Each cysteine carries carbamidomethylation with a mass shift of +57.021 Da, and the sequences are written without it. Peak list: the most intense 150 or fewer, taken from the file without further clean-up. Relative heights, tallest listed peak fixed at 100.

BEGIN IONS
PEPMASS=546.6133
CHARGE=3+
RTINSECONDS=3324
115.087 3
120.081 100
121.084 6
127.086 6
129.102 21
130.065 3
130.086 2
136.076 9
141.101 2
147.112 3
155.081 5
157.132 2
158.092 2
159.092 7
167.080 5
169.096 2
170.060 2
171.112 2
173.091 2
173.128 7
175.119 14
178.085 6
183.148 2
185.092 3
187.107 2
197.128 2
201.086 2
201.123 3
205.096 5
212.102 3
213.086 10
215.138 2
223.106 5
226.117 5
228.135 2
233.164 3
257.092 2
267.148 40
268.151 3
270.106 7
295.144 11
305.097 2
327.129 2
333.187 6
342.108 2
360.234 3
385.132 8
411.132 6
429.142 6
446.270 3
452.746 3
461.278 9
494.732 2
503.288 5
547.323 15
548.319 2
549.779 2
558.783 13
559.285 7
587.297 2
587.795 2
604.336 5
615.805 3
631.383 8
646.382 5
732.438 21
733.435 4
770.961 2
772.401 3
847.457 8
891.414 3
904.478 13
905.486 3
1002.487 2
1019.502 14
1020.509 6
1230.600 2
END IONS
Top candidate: FFIGGPDGDTGLTGRK
Est. probability: 0.99
Mods: none | Chemical formula: C73H112N20O23 | Monoisotopic mass: 1636.8209 Da | Mass error: -1.7 ppm | Intensity explained: 69% | Cleavages seen: 12 of 15 | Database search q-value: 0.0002 | Order not fixed by the main ion series: G11-L12, G14-R15
Peaks accounted for: 120.08 (immonium F); 121.08 (immonium F iso1); 127.09 (int GP-CO); 129.10 (y1-H2O); 130.09 (y1-NH3); 147.11 (y1); 155.08 (int GP); 171.11 (int IG); 185.09 (int PD-CO); 197.13 (int LT-H2O); 212.10 (int GGP); 213.09 (int PD); 215.14 (int LT); 228.14 (int IGG); 267.15 (a2); 268.15 (a2 iso1); 270.11 (int GPD); 295.14 (b2); 327.13 (int GGPD); 360.23 (y3); 385.13 (int PDGD); 452.75 (y9²⁺); 461.28 (y4); 549.78 (y11-H2O²⁺); 558.78 (y11²⁺); 559.29 (y11²⁺ iso1); 587.30 (y12²⁺); 587.80 (y12²⁺ iso1); 615.81 (y13²⁺); 631.38 (y6); 732.44 (y7); 733.44 (y7 iso1); 847.46 (y8); 904.48 (y9); 905.49 (y9 iso1); 1002.49 (y10-NH3); 1019.50 (y10); 1020.51 (y10 iso1); 1230.60 (y13)

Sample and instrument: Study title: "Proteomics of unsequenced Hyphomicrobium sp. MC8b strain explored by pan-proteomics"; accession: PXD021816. Origin (species): Hyphomicrobium sp. MC8b. The sample: strain: MC8b; material: cells; medium: mineral minimal medium; time: exponential phase; genome: PRJEB40967. Enzymatic digestion was performed using trypsin. The measurements were made on Q Exactive HF.